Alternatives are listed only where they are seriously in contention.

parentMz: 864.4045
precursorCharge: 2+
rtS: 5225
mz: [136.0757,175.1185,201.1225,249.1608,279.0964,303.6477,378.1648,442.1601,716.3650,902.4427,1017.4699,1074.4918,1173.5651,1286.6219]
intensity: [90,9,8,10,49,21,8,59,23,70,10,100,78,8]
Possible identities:
#1 YDYIVGDWGNEQLR (prob. 99%)
Formula: C78H110N20O25 | Theoretical neutral mass: 1726.7951 Da | Mass error: -0.4 ppm | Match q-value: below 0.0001 | From protein: DUF1027 domain-containing protein (IGS65_005320, A0AAX1K0D6) | Taxon: Streptococcus mutans | Precursor neutral mass: 1726.794 Da
Peak annotations: 1074.4918 = y9 | 136.0757 = Imm-Y | 1173.5651 = y10 | 902.4427 = y7 | 442.1601 = b3 | 279.0964 = b2 | 716.3650 = y6 | 1017.4699 = y8 | 175.1185 = y1

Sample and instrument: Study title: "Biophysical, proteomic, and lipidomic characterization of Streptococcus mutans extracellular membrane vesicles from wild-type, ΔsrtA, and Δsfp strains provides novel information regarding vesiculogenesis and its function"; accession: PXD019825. The sample was obtained from Streptococcus mutans serotype C. Experimental condition: material: cytoplasmic membrane; medium: Terleckyj defined medium; genotype: sfp deletion. Digested with trypsin. Which instrument? Q Exactive HF.